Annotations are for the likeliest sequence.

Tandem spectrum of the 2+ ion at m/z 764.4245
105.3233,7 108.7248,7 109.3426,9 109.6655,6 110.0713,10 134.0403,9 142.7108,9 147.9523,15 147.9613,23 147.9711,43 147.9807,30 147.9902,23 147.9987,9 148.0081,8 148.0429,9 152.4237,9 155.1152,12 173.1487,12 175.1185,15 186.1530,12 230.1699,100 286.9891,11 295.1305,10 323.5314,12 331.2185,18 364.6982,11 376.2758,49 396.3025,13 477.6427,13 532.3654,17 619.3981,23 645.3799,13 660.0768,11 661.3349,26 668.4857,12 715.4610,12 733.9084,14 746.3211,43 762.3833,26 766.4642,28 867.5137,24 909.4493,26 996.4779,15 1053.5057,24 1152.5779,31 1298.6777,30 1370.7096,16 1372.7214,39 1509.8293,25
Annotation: cleaved tag 230.1699, b1 331.2185, y1 376.2758, y3 532.3654, y4 619.3981, b4 661.3349, b5 762.3833, y5 766.4642, y6 867.5137, b6 909.4493, b7 996.4779, b8 1053.5057, b9 1152.5779
Rank 1: [+229.1629]-TSNETFSGVK[+229.1629]
Certainty: confident
Elemental formula: C61[13C]8H112N14[15N]2O22; Calculated mass: 1526.8346 Da; Error: -0.1 ppm; Explained intensity: 42%; Backbone bonds with an ion: 7 of 9; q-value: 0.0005; From protein: Tudor domain-containing protein 3 (TDRD3, A0A8C0RIV4); Protein positions: 552-561; Protein's organism: Canis lupus; Neutral mass: 1526.834 Da; Residues the ladder does not order: S2-E4

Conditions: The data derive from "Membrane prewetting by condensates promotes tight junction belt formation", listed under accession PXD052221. Species of origin: Canis lupus familiaris. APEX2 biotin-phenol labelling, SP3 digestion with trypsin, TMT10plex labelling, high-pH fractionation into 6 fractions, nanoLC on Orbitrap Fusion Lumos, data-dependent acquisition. The sample: strain: MDCK-II. Peptides were produced with trypsin as the protease. Measured on Orbitrap Fusion Lumos.